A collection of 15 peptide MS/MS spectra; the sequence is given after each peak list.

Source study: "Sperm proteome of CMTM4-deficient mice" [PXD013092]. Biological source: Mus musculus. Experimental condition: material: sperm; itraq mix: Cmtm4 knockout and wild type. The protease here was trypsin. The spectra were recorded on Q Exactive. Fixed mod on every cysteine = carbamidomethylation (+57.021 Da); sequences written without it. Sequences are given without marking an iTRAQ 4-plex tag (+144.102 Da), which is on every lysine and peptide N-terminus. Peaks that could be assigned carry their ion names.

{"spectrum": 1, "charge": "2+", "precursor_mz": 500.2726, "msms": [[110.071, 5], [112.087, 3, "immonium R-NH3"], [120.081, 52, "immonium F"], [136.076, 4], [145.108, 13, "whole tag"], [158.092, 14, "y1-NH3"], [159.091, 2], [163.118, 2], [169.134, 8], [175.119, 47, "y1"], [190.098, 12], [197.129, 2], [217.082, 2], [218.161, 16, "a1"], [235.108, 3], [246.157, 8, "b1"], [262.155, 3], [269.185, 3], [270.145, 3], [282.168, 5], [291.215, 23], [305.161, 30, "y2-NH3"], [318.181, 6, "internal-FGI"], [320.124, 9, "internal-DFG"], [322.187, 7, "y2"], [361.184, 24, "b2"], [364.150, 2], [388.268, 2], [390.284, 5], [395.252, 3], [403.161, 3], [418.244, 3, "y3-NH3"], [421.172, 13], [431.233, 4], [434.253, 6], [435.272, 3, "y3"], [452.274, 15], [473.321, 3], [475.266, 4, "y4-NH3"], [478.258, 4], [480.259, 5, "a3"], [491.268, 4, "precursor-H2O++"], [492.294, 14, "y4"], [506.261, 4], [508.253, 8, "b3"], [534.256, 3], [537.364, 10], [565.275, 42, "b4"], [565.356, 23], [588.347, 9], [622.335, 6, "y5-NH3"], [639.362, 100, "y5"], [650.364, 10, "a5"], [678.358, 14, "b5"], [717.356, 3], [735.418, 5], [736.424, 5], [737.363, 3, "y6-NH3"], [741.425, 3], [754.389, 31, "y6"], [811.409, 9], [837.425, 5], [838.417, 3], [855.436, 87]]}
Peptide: TDFGIFR (prob. 99%)
Chemical formula: C44[13C]3H70N11[15N]O12
Cleavages seen: 6 of 6
Protein match: Methylcrotonoyl-CoA carboxylase beta chain, mitochondrial (Mccc2, Q3ULD5)
Species: Mus musculus

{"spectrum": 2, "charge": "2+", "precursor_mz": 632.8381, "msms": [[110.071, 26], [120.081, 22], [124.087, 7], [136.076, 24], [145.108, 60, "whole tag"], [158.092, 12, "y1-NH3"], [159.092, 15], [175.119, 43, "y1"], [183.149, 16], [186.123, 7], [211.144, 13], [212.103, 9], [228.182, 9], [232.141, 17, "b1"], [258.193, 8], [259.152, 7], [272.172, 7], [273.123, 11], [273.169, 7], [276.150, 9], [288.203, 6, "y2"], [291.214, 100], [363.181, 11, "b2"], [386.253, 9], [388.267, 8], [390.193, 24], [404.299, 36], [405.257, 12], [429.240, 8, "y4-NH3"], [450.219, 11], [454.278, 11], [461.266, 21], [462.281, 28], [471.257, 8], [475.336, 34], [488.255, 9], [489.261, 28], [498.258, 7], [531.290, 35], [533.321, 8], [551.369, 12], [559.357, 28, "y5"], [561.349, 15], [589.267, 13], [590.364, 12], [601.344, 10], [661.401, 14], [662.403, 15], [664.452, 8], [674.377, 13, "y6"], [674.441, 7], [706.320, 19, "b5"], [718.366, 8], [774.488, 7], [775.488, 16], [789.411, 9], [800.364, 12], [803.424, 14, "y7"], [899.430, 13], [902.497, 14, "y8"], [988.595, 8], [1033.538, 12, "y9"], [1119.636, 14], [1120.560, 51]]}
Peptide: SMVEDITGLR (prob. 99%)
Chemical formula: C50[13C]3H93N14[15N]O18S
Cleavages seen: 7 of 9
Protein match: Desmoplakin (Dsp, E9Q557)
Species: Mus musculus

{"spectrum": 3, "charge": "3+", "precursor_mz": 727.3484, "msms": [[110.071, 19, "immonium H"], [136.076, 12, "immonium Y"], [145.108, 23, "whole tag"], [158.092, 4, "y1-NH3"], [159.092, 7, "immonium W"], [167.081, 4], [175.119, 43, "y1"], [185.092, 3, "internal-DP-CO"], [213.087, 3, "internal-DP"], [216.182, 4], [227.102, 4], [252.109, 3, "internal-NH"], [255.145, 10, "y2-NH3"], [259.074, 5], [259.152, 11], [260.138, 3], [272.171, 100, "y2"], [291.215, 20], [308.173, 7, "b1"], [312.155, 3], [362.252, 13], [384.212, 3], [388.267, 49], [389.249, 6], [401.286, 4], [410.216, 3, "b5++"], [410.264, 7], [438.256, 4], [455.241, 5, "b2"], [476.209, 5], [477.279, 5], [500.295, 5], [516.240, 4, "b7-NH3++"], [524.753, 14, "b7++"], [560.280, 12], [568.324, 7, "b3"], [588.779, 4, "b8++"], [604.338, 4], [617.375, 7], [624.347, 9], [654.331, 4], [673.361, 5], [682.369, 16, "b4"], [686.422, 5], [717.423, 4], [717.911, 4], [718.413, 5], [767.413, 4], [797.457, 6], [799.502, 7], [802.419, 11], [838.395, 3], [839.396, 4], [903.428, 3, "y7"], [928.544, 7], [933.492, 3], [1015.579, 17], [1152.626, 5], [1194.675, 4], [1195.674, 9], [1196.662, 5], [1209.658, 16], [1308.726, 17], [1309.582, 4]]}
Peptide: YFLNHNDQTTTWQDPR (prob. 99%)
Chemical formula: C94[13C]3H138N27[15N]O30
Cleavages seen: 10 of 15
Protein match: Transcriptional coactivator YAP1 (Yap1, P46938)
Species: Mus musculus

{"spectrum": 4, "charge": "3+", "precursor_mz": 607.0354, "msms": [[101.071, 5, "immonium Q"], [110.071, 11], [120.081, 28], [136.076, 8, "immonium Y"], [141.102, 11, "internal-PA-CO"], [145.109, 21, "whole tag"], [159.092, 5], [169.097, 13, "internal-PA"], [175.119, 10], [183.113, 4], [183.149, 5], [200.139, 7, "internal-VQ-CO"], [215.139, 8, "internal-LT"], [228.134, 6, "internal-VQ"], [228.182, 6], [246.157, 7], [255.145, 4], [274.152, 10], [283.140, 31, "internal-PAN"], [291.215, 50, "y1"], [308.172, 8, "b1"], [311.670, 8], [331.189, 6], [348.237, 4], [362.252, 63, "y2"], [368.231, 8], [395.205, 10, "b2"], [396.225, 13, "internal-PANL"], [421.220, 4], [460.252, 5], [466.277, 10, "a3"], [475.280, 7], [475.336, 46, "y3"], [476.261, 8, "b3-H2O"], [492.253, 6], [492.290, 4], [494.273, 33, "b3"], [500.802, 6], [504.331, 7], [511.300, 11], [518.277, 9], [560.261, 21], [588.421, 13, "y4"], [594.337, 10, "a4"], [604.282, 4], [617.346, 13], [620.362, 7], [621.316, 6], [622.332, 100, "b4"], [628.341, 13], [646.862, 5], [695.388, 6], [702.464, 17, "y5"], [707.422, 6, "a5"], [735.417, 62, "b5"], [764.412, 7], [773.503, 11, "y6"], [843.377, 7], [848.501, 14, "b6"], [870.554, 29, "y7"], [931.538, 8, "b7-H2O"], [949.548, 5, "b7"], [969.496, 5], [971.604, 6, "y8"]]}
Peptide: YSVQLLTPANLLAK (prob. 99%)
Chemical formula: C79[13C]6H143N19[15N]2O22
Cleavages seen: 13 of 13

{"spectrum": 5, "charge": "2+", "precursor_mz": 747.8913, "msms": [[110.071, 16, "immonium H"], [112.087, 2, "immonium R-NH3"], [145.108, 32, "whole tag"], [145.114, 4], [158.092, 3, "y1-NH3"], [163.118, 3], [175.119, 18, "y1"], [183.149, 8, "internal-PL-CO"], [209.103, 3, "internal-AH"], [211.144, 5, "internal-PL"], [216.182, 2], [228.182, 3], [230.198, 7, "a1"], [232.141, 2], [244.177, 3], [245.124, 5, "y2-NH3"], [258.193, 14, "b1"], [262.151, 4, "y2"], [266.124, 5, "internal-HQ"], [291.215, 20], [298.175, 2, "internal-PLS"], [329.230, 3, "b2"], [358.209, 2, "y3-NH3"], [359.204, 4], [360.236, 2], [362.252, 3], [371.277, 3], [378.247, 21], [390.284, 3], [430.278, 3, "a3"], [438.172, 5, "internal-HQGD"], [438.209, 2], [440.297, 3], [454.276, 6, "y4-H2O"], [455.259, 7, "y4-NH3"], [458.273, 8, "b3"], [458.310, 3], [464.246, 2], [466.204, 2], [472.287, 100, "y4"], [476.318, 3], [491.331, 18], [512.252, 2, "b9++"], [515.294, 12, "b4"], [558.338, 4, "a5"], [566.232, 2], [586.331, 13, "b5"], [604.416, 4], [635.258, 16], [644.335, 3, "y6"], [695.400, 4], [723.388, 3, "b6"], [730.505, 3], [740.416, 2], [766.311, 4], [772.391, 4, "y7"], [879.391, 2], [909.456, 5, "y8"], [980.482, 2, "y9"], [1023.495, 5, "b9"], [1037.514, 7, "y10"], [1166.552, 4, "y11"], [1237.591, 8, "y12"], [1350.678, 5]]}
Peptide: IAEGAHQGDPLSR (prob. 99%)
Chemical formula: C60[13C]3H103N20[15N]O21
Cleavages seen: 10 of 12
Protein match: N-acetyl-D-glucosamine kinase (Nagk, Q9QZ08)
Species: Mus musculus

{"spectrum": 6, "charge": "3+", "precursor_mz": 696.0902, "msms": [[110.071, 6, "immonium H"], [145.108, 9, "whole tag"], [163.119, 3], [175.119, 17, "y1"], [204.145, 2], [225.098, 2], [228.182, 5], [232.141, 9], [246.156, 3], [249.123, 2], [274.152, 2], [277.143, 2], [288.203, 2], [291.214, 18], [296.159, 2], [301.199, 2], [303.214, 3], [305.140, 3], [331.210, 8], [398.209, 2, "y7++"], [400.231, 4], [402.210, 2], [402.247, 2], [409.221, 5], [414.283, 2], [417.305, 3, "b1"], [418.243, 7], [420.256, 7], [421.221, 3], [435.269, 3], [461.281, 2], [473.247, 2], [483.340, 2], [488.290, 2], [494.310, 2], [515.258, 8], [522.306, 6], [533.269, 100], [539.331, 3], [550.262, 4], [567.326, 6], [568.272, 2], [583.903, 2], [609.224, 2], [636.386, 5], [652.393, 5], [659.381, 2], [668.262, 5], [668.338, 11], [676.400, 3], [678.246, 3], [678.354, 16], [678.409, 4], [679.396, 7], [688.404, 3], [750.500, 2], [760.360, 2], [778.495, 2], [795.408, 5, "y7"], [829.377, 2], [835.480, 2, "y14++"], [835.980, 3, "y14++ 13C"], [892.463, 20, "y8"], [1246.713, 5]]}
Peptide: KPPTPLKPPSAHVER (prob. 90%)
Chemical formula: C87[13C]9H160N25[15N]3O23
Cleavages seen: 4 of 14
Protein match: Fibrous sheath-interacting protein 2 (Fsip2, A2ARZ3)
Species: Mus musculus

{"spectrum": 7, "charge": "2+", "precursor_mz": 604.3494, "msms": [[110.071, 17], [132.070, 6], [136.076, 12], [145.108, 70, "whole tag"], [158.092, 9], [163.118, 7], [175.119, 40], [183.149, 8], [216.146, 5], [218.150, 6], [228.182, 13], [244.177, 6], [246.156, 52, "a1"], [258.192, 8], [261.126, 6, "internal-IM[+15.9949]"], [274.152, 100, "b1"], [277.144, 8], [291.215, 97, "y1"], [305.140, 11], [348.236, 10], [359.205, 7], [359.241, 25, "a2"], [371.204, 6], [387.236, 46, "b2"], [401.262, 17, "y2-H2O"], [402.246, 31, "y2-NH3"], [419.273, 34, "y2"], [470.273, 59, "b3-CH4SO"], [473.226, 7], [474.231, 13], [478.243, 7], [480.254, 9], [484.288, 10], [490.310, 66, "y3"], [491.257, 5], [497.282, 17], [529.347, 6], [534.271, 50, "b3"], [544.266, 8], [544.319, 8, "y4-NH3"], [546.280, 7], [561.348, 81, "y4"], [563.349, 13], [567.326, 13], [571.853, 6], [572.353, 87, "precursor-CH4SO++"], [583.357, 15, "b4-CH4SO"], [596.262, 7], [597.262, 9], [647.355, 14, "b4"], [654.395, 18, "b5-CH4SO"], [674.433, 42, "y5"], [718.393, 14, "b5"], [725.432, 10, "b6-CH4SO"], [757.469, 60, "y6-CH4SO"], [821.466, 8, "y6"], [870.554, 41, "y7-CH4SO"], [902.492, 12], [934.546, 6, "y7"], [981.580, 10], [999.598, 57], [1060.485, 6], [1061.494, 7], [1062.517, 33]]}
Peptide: EIM[+15.9949]IAAQK (prob. 99%)
Chemical formula: C47[13C]6H94N12[15N]2O15S
Cleavages seen: 7 of 7

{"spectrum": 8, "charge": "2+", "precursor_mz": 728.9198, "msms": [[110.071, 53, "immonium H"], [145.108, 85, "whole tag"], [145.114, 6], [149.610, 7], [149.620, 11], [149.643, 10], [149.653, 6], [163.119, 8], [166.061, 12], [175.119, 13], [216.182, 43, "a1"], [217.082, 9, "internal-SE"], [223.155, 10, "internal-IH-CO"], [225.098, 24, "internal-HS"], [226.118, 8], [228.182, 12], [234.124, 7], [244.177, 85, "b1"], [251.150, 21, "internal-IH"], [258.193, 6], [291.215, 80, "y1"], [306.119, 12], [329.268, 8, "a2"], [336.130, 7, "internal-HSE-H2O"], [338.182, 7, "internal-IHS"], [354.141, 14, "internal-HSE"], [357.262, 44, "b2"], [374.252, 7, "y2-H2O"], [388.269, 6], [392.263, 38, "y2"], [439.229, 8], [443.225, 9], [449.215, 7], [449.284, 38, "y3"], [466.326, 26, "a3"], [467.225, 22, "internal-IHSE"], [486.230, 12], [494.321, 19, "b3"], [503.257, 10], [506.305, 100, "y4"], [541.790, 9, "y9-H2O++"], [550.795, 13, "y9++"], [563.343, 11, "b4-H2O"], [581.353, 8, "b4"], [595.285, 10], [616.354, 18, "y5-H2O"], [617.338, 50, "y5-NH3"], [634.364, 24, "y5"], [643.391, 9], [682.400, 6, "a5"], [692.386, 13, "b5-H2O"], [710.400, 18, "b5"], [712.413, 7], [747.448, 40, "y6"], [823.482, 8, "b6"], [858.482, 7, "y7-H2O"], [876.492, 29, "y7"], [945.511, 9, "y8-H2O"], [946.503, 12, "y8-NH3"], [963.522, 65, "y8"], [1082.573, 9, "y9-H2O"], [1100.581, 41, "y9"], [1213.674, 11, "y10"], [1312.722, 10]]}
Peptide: VIHSELQGGTK (prob. 99%)
Chemical formula: C58[13C]6H109N17[15N]2O19
Cleavages seen: 10 of 10
Protein match: CD109 antigen (Cd109, Q8R422)
Species: Mus musculus

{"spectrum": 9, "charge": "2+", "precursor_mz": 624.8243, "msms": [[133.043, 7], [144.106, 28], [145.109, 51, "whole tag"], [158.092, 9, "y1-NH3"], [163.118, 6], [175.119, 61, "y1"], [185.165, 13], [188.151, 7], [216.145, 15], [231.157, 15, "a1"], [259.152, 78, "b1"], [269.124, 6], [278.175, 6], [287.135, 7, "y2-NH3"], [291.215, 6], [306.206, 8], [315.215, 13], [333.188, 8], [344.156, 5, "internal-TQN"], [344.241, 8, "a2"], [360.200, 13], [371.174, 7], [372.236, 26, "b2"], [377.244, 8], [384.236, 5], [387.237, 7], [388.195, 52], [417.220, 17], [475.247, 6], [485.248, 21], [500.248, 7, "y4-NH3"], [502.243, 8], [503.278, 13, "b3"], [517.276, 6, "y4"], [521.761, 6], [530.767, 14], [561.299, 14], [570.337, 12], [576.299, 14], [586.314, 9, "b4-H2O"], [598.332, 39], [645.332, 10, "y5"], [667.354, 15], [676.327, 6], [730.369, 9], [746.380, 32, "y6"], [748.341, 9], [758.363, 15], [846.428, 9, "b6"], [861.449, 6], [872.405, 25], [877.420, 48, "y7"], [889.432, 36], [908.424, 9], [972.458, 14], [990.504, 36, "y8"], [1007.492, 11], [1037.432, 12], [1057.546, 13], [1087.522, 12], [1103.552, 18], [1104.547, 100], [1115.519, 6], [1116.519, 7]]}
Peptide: NIMTQNVER (prob. 99%)
Chemical formula: C48[13C]3H89N16[15N]O17S
Cleavages seen: 7 of 8
Protein match: Vesicle-associated membrane protein 8 (Vamp8, O70404)
Species: Mus musculus

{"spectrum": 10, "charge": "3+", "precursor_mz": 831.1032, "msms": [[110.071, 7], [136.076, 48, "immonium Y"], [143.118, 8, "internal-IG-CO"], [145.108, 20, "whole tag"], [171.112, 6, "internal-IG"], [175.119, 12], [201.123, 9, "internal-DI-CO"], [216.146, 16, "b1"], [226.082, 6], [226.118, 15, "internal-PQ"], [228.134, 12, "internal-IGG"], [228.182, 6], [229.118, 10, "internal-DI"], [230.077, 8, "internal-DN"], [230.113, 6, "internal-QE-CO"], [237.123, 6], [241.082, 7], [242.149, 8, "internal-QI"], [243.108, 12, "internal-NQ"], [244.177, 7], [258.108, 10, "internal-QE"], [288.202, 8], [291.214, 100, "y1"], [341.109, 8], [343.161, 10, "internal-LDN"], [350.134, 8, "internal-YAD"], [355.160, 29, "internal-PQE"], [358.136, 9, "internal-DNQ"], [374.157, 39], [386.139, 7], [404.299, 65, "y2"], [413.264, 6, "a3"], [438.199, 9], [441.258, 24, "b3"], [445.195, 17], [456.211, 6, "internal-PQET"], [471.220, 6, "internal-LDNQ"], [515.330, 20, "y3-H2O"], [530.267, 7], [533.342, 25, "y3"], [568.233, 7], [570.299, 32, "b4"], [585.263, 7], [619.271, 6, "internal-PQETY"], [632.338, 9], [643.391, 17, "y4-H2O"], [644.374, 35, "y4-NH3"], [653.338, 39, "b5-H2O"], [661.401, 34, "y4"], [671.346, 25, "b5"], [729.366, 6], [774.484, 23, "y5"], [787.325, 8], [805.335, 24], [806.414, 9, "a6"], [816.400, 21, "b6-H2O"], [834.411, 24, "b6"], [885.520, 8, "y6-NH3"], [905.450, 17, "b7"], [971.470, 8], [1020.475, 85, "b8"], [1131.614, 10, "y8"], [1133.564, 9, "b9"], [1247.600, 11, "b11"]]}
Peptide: APQETYADIGGLDNQIQEIK (prob. 99%)
Chemical formula: C103[13C]6H175N27[15N]2O37
Cleavages seen: 15 of 19
Protein match: 26S proteasome regulatory subunit 4 (Psmc1, P62192)
Species: Mus musculus

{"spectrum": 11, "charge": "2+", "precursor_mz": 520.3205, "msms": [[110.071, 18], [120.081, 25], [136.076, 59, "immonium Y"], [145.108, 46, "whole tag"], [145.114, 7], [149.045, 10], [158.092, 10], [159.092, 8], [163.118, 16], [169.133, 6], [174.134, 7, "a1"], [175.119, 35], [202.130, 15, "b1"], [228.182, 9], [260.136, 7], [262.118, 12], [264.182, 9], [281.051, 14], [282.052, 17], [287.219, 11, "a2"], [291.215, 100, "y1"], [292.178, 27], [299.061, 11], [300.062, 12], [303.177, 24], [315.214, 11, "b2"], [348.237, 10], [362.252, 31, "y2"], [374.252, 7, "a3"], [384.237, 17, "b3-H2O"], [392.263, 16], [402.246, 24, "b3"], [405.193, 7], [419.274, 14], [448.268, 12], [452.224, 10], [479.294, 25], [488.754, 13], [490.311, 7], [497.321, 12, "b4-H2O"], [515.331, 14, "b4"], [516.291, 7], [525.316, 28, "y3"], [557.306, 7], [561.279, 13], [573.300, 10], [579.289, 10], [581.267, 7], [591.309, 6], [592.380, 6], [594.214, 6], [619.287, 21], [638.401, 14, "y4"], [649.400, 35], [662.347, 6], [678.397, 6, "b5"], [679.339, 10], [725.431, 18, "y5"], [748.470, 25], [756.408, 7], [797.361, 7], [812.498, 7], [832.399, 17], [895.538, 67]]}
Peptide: GLSLYAK (prob. 99%)
Chemical formula: C43[13C]6H82N10[15N]2O12
Cleavages seen: 6 of 6
Protein match: Alpha-1-acid glycoprotein 1 (Orm1, Q60590)
Species: Mus musculus

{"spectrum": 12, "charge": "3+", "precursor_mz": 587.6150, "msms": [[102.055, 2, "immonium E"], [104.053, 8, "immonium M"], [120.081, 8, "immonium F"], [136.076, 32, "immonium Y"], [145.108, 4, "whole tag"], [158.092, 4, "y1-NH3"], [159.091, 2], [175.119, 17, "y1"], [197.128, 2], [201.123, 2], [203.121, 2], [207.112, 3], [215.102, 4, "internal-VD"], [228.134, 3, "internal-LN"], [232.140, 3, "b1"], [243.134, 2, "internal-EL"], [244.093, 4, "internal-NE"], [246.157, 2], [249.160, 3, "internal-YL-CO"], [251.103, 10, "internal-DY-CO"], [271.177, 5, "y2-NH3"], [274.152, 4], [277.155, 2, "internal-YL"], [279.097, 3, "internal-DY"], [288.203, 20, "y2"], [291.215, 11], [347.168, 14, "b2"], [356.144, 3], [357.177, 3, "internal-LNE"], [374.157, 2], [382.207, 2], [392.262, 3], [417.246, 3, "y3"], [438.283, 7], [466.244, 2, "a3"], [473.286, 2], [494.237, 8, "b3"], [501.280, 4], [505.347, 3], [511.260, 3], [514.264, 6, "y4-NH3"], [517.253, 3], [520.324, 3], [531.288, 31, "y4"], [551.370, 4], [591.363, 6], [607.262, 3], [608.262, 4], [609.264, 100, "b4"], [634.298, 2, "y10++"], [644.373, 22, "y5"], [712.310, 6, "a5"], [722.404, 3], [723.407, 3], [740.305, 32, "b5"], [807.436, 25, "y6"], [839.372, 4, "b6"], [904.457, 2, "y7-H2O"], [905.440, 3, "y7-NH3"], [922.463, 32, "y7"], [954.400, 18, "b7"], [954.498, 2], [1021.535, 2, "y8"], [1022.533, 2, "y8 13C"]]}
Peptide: SDFDMVDYLNELR (prob. 99%)
Chemical formula: C74[13C]3H117N18[15N]O26S
Cleavages seen: 12 of 12
Protein match: Importin subunit beta-1 (Kpnb1, P70168)
Species: Mus musculus

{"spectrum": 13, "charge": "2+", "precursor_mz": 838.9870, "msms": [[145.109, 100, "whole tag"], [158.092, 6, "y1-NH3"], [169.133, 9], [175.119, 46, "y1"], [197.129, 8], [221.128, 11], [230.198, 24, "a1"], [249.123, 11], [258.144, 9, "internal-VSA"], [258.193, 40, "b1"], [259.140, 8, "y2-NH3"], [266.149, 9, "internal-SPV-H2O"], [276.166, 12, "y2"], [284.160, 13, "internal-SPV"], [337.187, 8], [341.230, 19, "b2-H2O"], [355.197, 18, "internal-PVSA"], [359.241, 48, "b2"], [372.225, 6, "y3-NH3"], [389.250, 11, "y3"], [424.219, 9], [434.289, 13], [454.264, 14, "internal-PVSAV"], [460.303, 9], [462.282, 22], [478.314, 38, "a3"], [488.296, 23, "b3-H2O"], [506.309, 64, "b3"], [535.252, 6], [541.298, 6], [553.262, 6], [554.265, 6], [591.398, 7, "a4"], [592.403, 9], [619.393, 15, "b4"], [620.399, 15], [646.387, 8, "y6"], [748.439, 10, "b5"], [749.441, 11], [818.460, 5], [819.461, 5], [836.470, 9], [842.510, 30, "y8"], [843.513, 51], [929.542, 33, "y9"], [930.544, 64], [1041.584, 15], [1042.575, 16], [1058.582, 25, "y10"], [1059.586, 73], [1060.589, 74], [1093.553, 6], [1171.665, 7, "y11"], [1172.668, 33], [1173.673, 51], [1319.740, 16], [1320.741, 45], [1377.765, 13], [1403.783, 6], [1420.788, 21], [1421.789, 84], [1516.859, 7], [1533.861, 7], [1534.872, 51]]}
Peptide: ITFIESPVSAVITR (prob. 99%)
Chemical formula: C74[13C]3H129N18[15N]O22
Cleavages seen: 10 of 13
Protein match: CUB and zona pellucida-like domain-containing protein 1 (Cuzd1, P70412)
Species: Mus musculus

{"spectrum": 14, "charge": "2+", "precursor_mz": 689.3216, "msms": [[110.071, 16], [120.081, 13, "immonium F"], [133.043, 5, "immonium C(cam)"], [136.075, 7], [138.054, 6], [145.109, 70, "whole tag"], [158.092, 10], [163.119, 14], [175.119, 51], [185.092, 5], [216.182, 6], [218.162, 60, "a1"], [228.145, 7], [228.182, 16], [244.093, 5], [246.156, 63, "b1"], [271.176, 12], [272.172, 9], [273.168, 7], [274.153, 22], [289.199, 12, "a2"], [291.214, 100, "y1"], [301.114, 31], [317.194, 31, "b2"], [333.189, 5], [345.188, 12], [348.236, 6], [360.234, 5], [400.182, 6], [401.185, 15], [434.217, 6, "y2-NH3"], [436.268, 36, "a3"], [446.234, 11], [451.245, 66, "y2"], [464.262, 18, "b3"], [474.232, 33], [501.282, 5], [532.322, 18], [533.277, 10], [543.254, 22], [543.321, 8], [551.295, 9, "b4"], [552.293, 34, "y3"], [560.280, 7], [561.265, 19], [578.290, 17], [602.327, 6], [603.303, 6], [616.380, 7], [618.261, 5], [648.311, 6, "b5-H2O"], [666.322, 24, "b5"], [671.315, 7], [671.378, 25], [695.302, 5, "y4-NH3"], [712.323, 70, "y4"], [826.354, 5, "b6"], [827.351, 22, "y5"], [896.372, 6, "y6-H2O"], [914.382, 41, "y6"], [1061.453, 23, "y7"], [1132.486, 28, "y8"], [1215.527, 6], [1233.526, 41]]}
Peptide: TAFSDCTCK (prob. 99%)
Chemical formula: C51[13C]6H92N14[15N]2O19S2
Cleavages seen: 8 of 8
Protein match: ADP-ribosylation factor-related protein 1 (Arfrp1, Q8BXL7)
Species: Mus musculus

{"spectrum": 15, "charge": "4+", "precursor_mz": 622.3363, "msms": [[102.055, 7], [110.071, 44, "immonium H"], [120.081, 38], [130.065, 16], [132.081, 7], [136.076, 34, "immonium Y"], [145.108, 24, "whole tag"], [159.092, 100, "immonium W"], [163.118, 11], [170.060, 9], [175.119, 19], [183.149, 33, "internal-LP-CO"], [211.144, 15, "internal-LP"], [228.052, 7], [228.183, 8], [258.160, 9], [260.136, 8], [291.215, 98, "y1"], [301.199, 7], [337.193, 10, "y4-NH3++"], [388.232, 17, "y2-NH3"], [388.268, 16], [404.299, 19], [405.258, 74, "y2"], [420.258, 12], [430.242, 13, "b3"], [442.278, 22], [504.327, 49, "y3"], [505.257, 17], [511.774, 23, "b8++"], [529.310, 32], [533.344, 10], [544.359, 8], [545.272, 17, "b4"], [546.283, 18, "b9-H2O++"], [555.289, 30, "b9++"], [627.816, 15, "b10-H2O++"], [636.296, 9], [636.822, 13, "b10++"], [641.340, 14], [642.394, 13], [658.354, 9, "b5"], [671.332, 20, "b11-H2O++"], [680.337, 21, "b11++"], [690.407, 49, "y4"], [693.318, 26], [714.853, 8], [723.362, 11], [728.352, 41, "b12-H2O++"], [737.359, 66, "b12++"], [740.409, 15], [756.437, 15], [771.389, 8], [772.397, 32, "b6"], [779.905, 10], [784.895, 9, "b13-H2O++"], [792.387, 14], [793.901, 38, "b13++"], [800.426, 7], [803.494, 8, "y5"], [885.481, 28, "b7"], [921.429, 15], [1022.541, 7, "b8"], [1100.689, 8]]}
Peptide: AVDDLNLHSYSNLPIWVNK (prob. 99%)
Chemical formula: C108[13C]6H176N28[15N]2O32
Cleavages seen: 16 of 18
Protein match: Cytoplasmic dynein 1 heavy chain 1 (Dync1h1, Q9JHU4)
Species: Mus musculus